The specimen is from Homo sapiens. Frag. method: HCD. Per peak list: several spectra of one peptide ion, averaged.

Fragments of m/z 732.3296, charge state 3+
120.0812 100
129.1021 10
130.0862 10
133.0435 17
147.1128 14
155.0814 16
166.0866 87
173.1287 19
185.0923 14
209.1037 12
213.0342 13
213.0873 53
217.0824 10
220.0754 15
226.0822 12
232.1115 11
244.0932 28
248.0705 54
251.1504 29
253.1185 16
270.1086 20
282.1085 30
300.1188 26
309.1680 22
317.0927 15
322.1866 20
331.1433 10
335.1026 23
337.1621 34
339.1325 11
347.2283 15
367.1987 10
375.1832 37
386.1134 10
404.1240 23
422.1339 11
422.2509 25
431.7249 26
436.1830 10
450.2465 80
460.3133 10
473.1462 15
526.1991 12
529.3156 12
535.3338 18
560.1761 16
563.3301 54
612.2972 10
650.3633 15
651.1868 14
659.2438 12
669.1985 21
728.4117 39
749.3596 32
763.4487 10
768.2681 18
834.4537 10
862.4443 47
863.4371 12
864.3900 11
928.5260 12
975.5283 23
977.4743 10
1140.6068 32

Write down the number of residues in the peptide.
21 residues in total.

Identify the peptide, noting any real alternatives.
* SC(cam)SSSC(cam)VATDPDSIGAAHLIF	0.99

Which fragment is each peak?
120.0812 imm. F, 133.0435 imm. C(cam), 166.0866 y1, 220.0754 a2, 248.0705 b2, 282.1085 int. PDS-H2O, 300.1188 int. PDS, 317.0927 b3-H2O, 322.1866 int. AHL, 331.1433 int. C(cam)VA, 335.1026 b3, 337.1621 int. GAAH, 404.1240 b4-H2O, 422.1339 b4, 529.3156 y4, 651.1868 b6-H2O, 669.1985 b6, 728.4117 y7, 768.2681 b7, 928.5260 y9, 1140.6068 y11

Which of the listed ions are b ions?
b2, b3, b4, b6 and b7.